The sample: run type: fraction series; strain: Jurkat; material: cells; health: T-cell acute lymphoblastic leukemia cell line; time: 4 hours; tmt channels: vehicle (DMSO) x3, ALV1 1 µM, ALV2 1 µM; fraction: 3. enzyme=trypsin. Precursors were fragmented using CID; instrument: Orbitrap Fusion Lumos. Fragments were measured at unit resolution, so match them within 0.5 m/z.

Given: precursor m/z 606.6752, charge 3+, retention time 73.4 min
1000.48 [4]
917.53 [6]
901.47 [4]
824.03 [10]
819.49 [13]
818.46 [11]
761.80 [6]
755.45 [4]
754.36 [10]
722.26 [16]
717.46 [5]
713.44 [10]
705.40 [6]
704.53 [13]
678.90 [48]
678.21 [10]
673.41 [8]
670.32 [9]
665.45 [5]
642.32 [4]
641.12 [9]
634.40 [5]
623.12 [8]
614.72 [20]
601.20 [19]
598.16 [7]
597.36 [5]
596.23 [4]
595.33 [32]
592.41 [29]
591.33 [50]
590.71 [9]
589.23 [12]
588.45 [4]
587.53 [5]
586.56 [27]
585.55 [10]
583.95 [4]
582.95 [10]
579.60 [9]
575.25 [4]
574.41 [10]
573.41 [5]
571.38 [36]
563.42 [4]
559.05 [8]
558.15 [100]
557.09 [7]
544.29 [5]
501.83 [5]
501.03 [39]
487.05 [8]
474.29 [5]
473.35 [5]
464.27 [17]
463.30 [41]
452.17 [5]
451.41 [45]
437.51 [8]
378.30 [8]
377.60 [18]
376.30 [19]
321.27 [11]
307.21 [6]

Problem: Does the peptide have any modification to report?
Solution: Yes, record a TMT 6/10/11-plex tag on the N-terminus, carbamidomethylation on C2 and a TMT 6/10/11-plex tag on K11.

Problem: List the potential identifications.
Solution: [+229.1629]-NC[+57.0215]HLFVNLQSK[+229.1629]
Posterior probability: 99%
Runners-up: none close

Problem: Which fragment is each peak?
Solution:
b7(2+)	558.15
y3	591.33
b5(2+)	451.41
y2	463.30
b6(2+)	501.03
b8(2+)	614.72
y1	376.30
b4(2+)	377.60
y2 iso1	464.27
b10(2+)	722.26
y4	704.53
y8(2+)	589.23
y5	818.46
b3(2+)	321.27
y3-NH3	574.41
b4	754.36
b9(2+)	678.21
y4 iso1	705.40
y6	917.53
y3-H2O	573.41
b5	901.47
y3-NH3 iso1	575.25
b6	1000.48
b4 iso1	755.45

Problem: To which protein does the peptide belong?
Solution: Sacsin (SACS, Q9NZJ4), residues 71 to 81.